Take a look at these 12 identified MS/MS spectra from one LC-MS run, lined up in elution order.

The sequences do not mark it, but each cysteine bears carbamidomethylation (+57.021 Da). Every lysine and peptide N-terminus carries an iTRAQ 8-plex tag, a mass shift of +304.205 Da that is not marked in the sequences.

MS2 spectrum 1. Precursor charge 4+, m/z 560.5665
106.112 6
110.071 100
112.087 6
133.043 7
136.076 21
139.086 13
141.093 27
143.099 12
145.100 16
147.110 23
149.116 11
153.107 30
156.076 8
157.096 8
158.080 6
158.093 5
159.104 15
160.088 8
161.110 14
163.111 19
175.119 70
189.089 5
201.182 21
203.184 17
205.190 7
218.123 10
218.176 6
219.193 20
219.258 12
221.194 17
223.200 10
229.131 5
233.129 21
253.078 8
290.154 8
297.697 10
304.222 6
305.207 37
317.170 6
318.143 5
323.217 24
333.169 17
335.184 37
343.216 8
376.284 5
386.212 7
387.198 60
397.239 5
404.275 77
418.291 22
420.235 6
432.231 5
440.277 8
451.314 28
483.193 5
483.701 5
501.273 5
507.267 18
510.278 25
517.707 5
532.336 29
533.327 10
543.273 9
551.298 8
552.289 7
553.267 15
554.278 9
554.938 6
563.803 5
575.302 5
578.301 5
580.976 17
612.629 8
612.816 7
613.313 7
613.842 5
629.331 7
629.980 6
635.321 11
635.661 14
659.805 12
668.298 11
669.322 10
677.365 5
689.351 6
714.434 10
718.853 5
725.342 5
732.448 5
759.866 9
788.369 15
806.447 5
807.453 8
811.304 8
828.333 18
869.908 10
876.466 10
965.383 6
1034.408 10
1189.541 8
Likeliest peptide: DSVAAGAHLVTGGNPHK (confidence 0.90)
Explained peaks:
- 110.071: immonium H
- 451.314: y1
- 507.267: b2
- 876.466: b7
- 343.216: y3^2
- 420.235: b1
- 677.365: b4
- 563.803: b9^2

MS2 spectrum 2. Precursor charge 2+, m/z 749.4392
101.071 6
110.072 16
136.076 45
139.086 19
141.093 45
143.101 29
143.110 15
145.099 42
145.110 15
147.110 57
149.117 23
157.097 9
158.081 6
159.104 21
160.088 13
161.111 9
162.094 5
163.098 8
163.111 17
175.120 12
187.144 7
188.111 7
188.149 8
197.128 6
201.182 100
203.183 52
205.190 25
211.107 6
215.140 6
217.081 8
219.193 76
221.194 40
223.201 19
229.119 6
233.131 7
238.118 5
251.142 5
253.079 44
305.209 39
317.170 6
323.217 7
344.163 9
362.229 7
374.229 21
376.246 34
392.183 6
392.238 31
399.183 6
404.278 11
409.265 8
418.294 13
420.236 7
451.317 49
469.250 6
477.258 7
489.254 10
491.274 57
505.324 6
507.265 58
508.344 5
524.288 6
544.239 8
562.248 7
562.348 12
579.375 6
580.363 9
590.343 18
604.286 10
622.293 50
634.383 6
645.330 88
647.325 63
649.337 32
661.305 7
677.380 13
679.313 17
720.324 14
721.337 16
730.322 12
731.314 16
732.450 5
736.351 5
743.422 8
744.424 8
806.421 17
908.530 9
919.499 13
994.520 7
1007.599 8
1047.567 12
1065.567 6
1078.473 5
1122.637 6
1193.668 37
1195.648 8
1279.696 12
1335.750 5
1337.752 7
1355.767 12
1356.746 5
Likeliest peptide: ADVSELQK (confidence 0.90)
Explained peaks:
- 491.274: b2
- 451.317: y1
- 305.209: cleaved tag
- 376.246: b1
- 590.343: b3
- 806.421: b5
- 677.380: b4
- 919.499: b6
- 562.348: a3
- 1047.567: b7
- 908.530: y5
- 1007.599: y6
- 579.375: y2
- 101.071: immonium Q
- 1122.637: y7

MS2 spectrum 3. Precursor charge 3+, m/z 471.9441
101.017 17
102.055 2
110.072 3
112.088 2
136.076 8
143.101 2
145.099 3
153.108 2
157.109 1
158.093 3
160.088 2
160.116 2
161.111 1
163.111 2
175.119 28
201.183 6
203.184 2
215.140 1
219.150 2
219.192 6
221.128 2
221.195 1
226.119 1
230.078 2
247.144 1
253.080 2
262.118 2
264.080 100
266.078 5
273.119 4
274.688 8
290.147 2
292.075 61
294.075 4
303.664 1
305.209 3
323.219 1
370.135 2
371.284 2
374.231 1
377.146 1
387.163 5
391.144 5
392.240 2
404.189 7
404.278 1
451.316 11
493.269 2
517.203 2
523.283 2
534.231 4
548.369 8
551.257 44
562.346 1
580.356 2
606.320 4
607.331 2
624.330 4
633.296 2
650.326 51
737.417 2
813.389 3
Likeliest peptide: SMTLEPK (confidence 0.90)
Explained peaks:
- 451.316: y1
- 274.688: y2^2
- 548.369: y2
- 624.330: b3
- 606.320: b3-H2O
- 305.209: cleaved tag
- 102.055: immonium E
- 523.283: b2
- 392.240: b1
- 737.417: b4

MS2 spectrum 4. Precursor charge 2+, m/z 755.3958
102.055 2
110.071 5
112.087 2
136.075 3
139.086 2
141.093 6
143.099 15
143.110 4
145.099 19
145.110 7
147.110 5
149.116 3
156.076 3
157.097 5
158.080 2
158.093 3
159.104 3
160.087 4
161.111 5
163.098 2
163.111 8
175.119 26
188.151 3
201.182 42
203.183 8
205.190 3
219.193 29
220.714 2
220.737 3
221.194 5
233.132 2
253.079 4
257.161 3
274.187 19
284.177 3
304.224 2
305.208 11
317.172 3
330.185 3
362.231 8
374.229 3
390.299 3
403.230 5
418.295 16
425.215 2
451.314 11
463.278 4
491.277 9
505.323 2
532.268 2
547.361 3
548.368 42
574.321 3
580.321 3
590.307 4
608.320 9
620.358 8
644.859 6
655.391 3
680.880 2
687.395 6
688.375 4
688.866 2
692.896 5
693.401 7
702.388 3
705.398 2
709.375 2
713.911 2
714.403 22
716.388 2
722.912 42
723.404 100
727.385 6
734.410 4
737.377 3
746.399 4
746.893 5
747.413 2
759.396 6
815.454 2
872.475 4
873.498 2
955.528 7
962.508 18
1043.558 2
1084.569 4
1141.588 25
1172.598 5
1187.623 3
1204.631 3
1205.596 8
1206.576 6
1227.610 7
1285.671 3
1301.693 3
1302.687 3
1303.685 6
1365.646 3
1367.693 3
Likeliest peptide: GEM[Oxidation]LGAVEEVR (confidence 0.90)
Explained peaks:
- 175.119: y1
- 274.187: y2
- 491.277: b2
- 362.231: b1
- 759.396: y7
- 687.395: b4-CH4SO
- 746.893: precursor-NH3^2
- 403.230: y3
- 746.399: precursor-H2O^2
- 463.278: a2
- 872.475: y8
- 702.388: y6
- 158.093: y1-NH3
- 257.161: y2-NH3
- 815.454: b6-CH4SO
- 532.268: y4
- 112.087: immonium R-NH3
- 102.055: immonium E

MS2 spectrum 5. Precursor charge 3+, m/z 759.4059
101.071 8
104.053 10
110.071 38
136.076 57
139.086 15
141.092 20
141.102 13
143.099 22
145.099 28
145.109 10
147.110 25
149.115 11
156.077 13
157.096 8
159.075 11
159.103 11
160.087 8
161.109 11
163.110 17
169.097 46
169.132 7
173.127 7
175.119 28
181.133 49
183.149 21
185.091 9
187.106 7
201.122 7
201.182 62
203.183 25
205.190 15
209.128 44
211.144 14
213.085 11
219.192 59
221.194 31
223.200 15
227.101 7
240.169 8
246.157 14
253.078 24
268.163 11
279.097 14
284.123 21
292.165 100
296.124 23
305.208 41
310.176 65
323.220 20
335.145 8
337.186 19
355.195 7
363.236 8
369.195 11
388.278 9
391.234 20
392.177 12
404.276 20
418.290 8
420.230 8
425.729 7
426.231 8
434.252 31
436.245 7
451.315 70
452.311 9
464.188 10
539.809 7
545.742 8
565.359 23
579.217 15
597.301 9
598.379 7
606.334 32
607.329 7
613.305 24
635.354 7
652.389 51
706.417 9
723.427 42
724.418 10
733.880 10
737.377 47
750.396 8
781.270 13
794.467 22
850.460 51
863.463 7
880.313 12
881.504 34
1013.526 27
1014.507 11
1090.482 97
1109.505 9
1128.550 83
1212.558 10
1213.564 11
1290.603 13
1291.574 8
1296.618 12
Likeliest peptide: ETAMLYDPAVSAASNK (confidence 0.99)
Explained peaks:
- 1128.550: b7
- 451.315: y1
- 136.076: immonium Y
- 850.460: b5
- 652.389: y3
- 737.377: b4
- 723.427: y4
- 881.504: y6
- 606.334: b3
- 434.252: b1
- 1013.526: b6
- 565.359: y2
- 794.467: y5
- 284.123: internal-DPA
- 392.177: internal-LYD
- 268.163: internal-PAV
- 104.053: immonium M
- 426.231: internal-PAVSA
- 355.195: internal-PAVS

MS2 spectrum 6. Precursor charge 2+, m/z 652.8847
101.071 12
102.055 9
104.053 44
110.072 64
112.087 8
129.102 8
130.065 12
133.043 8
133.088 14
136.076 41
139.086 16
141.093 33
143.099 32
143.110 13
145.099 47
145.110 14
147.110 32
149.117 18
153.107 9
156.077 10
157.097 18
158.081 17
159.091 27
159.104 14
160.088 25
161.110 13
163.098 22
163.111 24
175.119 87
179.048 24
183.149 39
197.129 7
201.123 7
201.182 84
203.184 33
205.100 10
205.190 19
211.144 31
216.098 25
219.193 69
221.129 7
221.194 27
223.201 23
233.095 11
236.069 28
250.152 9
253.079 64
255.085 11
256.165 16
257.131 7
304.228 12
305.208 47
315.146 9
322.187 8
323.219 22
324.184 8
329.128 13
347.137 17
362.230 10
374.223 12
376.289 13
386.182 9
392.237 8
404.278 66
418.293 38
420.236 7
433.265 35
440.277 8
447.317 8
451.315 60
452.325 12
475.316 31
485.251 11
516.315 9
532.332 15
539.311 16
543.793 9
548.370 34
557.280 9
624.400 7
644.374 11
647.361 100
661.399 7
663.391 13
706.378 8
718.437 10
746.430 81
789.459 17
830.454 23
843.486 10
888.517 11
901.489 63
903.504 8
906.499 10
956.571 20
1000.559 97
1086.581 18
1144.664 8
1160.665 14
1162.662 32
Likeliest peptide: VAWQVIER (confidence 0.99)
Explained peaks:
- 175.119: y1
- 404.278: b1
- 901.489: y7
- 475.316: b2
- 159.091: immonium W
- 830.454: y6
- 789.459: b4
- 376.289: a1
- 101.071: immonium Q
- 644.374: y5
- 102.055: immonium E
- 516.315: y4
- 112.087: immonium R-NH3
- 661.399: b3

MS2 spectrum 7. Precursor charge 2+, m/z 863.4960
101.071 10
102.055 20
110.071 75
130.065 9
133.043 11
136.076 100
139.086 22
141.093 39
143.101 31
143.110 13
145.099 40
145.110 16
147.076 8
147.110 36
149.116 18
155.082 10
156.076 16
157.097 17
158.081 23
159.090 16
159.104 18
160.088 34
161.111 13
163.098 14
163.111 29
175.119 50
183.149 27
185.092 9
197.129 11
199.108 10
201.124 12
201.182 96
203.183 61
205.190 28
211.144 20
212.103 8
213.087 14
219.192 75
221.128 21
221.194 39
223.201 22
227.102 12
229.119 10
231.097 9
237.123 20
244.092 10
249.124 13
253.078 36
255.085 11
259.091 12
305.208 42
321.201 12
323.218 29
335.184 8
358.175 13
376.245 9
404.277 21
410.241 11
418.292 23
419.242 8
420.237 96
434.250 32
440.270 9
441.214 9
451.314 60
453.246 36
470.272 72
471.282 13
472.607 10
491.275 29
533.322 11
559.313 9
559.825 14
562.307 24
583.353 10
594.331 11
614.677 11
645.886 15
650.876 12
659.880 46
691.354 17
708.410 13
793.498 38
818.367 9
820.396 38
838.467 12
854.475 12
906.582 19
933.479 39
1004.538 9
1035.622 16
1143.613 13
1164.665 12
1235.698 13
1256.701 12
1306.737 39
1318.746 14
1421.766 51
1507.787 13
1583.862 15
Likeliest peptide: DAAEELPILPPTR (confidence 0.90)
Explained peaks:
- 420.237: b1
- 470.272: y4
- 175.119: y1
- 933.479: b6
- 1306.737: y12
- 820.396: b5
- 793.498: y7
- 453.246: y4-NH3
- 491.275: b2
- 562.307: b3
- 102.055: immonium E
- 906.582: y8
- 691.354: b4
- 1035.622: y9
- 1235.698: y11
- 1143.613: b8
- 1256.701: b9
- 854.475: precursor-H2O^2
- 1164.665: y10
- 583.353: y5

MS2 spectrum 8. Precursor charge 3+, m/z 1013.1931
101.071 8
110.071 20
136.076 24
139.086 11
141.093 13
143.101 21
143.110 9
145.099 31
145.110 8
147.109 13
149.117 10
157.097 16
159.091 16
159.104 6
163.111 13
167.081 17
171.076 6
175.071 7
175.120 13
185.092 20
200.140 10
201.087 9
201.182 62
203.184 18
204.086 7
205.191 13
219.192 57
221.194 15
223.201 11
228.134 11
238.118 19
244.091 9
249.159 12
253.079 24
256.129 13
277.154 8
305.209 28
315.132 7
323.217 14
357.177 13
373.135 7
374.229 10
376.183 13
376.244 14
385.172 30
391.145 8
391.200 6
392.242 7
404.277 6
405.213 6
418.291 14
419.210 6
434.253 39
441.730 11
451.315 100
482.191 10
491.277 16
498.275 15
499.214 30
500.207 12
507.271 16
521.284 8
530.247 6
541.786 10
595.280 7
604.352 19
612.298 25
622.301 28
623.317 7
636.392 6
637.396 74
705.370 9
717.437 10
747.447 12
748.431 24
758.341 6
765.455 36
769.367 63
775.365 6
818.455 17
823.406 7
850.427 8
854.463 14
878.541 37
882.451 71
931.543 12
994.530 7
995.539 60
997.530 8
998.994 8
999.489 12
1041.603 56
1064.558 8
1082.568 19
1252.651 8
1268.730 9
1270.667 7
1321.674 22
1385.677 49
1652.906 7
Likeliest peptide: ESTM[Oxidation]ILSSTDPSAENIYLQWK (confidence 0.99)
Explained peaks:
- 451.315: y1
- 637.396: y2
- 882.451: b5
- 769.367: b4
- 995.539: b6
- 1041.603: y5
- 1385.677: b10
- 434.253: b1
- 878.541: y4
- 765.455: y3
- 499.214: internal-PSAEN
- 385.172: internal-PSAE
- 612.298: internal-PSAENI
- 748.431: y3-NH3
- 136.076: immonium Y
- 1321.674: b10-CH4SO
- 238.118: internal-PSA-H2O
- 1082.568: b7
- 818.455: b5-CH4SO
- 159.091: immonium W
- 854.463: a5
- 357.177: internal-ENI
- 256.129: internal-PSA
- 747.447: y3-H2O
- 931.543: b6-CH4SO
- 705.370: b4-CH4SO
- 1268.730: y7
- 1252.651: b9-H2O
- 101.071: immonium Q
- 1064.558: b7-H2O
- 391.145: internal-SSTD
- 521.284: b2
- 315.132: internal-AEN
- 1270.667: b9
- 1652.906: y11
- 391.200: internal-NIY
- 405.213: internal-YLQ

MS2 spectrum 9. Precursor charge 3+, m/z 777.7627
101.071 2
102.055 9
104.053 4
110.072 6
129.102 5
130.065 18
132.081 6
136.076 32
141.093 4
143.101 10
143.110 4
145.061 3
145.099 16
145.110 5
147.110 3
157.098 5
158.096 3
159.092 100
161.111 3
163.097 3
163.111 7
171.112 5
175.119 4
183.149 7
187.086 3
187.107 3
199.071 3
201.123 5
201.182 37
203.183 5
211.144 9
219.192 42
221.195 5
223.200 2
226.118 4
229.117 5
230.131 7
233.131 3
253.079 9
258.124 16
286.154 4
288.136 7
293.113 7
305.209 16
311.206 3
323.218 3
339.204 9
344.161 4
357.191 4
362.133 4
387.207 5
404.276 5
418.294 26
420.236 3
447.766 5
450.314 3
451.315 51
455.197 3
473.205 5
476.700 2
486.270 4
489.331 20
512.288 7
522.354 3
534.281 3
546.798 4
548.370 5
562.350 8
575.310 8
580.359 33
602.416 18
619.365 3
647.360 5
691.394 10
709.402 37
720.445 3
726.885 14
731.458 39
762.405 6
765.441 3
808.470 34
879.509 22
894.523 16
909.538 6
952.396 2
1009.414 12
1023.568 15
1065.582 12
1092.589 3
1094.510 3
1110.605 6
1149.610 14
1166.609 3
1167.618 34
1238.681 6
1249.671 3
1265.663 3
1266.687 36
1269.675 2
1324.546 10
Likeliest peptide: LALEYESGVWAVEEK (confidence 0.99)
Explained peaks:
- 159.092: immonium W
- 451.315: y1
- 731.458: b4
- 709.402: y3
- 1266.687: b9
- 1167.618: b8
- 808.470: y4
- 580.359: y2
- 136.076: immonium Y
- 418.294: b1
- 879.509: y5
- 489.331: b2
- 602.416: b3
- 894.523: b5
- 258.124: internal-WA
- 305.209: cleaved tag
- 1023.568: b6
- 1149.610: b8-H2O
- 1065.582: y6
- 691.394: y3-H2O
- 102.055: immonium E
- 562.350: y2-H2O
- 230.131: internal-WA-CO
- 293.113: internal-EY
- 1110.605: b7
- 157.098: internal-GV
- 201.123: internal-VE-CO
- 129.102: internal-GV-CO
- 229.117: internal-VE
- 171.112: internal-AV
- 357.191: internal-VWA
- 286.154: internal-VW
- 145.061: internal-SG
- 1092.589: b7-H2O

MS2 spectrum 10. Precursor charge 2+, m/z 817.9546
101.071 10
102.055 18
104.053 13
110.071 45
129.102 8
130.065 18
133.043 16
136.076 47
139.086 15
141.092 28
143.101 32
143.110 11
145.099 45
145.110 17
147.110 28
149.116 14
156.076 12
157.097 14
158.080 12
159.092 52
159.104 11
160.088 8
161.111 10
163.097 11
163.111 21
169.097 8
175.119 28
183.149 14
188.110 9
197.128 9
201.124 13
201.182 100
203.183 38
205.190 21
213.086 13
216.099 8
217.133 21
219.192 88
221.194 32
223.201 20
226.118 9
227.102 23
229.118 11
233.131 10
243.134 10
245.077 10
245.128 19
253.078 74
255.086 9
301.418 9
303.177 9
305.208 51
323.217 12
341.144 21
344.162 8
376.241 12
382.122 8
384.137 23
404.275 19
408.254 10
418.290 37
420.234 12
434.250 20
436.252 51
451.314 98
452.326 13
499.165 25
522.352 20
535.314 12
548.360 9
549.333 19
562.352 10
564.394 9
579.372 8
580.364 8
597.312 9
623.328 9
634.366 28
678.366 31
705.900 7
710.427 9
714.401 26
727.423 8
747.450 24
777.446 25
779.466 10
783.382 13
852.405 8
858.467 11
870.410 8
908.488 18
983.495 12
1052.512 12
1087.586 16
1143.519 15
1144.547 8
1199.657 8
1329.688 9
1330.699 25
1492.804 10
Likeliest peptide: MLEVMFEK (confidence 0.90)
Explained peaks:
- 451.314: y1
- 436.252: b1
- 777.446: b4
- 549.333: b2
- 102.055: immonium E
- 908.488: b5
- 104.053: immonium M
- 858.467: y4
- 562.352: y2-H2O
- 408.254: a1
- 580.364: y2
- 727.423: y3
- 1199.657: y7
Likely co-fragmented peptide: EYADSLCIPFLETSAK (3+, m/z 818.10): y2 522.352, b4 783.382, b5 870.410, b6 983.495, b7 1143.519

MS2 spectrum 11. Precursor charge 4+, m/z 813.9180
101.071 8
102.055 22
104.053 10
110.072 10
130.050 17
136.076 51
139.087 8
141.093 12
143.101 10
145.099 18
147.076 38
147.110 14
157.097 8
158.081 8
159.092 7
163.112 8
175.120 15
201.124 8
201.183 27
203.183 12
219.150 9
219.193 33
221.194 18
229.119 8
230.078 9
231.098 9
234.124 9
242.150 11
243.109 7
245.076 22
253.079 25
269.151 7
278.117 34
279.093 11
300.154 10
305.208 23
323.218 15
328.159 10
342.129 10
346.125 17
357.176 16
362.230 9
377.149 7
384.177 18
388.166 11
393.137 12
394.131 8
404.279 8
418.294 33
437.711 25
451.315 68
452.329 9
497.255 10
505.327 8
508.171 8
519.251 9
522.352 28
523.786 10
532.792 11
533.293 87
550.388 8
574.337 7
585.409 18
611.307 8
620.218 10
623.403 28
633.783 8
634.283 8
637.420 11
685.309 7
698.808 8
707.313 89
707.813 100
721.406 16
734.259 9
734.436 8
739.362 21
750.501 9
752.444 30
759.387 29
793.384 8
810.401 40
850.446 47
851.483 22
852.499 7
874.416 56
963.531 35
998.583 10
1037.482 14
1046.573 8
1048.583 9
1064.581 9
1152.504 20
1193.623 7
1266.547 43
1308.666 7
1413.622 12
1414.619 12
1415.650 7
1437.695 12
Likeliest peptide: LSSEELTEDELSDLM[Oxidation]NQFVETAK (confidence 0.99)
Explained peaks:
- 451.315: y1
- 850.446: b5
- 963.531: b6
- 418.294: b1
- 752.444: y4
- 522.352: y2
- 623.403: y3
- 102.055: immonium E
- 721.406: b4
- 1437.695: b10
- 998.583: y6
- 104.053: immonium M
- 1064.581: b7
- 505.327: b2
- 101.071: immonium Q
- 1046.573: b7-H2O
- 734.436: y4-H2O
- 1308.666: b9
- 1193.623: b8

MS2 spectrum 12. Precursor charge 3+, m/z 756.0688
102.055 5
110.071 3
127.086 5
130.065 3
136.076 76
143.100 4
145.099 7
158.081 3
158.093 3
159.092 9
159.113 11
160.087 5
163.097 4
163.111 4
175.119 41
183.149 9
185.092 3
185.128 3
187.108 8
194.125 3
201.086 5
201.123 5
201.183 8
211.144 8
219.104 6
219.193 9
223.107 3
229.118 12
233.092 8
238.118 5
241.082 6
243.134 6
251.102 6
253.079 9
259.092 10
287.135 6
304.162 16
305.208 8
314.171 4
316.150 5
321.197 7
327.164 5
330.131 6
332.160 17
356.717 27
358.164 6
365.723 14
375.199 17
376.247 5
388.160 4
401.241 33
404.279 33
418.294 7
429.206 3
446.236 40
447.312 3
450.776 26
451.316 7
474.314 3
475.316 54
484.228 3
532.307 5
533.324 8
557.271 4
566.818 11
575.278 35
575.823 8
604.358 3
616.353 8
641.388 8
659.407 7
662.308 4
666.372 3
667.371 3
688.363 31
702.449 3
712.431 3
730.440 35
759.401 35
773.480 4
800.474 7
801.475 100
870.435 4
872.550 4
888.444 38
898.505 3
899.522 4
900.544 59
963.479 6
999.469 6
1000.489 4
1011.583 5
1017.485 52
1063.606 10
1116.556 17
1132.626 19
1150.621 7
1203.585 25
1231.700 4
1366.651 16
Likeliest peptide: VAPSAAVYSVEEALEAAER (confidence 0.99)
Explained peaks:
- 801.475: b6
- 136.076: immonium Y
- 900.544: b7
- 475.316: b2
- 1017.485: y9
- 175.119: y1
- 446.236: y4
- 888.444: y8
- 575.278: y5
- 730.440: b5
- 759.401: y7
- 404.279: b1
- 688.363: y6
- 1203.585: y11
- 1132.626: b9-H2O
- 1116.556: y10
- 375.199: y3
- 1366.651: y12
- 304.162: y2
- 229.118: internal-VE
- 159.113: internal-SV-CO
- 1063.606: b8
- 259.092: internal-EE
- 233.092: internal-YS-H2O
- 641.388: b4-H2O
- 187.108: internal-SV
- 659.407: b4
- 287.135: y2-NH3
- 330.131: internal-EEA
- 243.134: internal-LE
- 999.469: y9-H2O
- 251.102: internal-YS
- 241.082: internal-EE-H2O
- 358.164: internal-VEE
- 201.086: internal-EA
- 201.123: internal-VE-CO
- 316.150: internal-SVE
- 102.055: immonium E
- 327.164: internal-APSA
- 557.271: y5-H2O
- 314.171: internal-EAL
- 872.550: a7
- 870.435: y8-H2O
- 773.480: a6
- 1231.700: b10-H2O
- 185.092: internal-PS
- 712.431: b5-H2O
- 185.128: internal-AL
- 702.449: a5
- 429.206: y4-NH3
- 158.093: y1-NH3
- 223.107: internal-YS-CO

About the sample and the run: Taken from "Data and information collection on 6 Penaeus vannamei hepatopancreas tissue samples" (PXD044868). The sample was prepared from Penaeus vannamei. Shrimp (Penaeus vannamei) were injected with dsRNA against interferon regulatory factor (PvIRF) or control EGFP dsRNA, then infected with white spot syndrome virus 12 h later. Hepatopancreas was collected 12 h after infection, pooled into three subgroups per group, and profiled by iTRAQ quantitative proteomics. Experimental condition: material: hepatopancreas; treatment: white spot syndrome virus infection; time: 12 h post infection. Protease for the digest: trypsin. The peptides were measured on Q Exactive HF.